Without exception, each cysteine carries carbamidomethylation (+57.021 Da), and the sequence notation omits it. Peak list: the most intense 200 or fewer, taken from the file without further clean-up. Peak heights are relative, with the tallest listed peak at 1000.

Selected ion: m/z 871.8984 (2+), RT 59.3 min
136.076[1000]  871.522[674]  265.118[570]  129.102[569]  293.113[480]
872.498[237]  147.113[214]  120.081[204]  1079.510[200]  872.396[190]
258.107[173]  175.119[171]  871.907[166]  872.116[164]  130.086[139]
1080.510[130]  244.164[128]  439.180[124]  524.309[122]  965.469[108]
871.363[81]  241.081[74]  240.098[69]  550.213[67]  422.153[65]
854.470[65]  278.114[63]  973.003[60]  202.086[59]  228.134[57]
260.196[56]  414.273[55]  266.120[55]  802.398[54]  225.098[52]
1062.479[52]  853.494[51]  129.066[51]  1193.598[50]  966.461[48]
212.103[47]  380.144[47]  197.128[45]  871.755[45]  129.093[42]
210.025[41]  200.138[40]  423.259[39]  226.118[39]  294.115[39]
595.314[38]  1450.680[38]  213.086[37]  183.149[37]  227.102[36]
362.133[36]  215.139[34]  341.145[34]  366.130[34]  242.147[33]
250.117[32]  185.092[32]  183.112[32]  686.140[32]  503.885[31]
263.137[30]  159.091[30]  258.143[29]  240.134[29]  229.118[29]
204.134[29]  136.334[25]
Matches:
* YEEQINYYDTYIK with an M+1 precursor (confidence 90%)
Calculated monoisotopic mass: 1740.7883 Da; Cleavages seen: 10 of 12; Precursor neutral mass: 1741.782 Da (M+1 peak); Residues whose order the peaks leave open: Y1-E2, Y8-D9
Assigned peaks: y1-H2O+ 129.102 | y1-NH3+ 130.086 | immonium Y 136.076 | y1+ 147.113 | IN-CO internal 200.138 | IN internal 228.134 | EQ-H2O internal 240.098 | QI internal 242.147 | NY-CO internal 250.117 | EQ internal 258.107 | y2+ 260.196 | a2+ 265.118 | a2+ 13C 266.120 | NY internal 278.114 | b2+ 293.113 | b2+ 13C 294.115 | YDT-H2O internal 362.133 | YDT internal 380.144 | b3+ 422.153 | y3+ 423.259 | y4+ 524.309 | b4+ 550.213 | y6+ 802.398 | y7+ 965.469 | y8-NH3+ 1062.479 | y8+ 1079.510 | y8+ 13C 1080.510

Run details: The origin of the sample is Homo sapiens. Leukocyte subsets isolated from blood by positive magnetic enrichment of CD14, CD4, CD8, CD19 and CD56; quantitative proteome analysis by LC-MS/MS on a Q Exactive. Experimental condition: clinical group: rheumatoid arthritis; material: CD4+ T cells; method: LC-MS/MS Q Exactive. How were the ions fragmented? By HCD.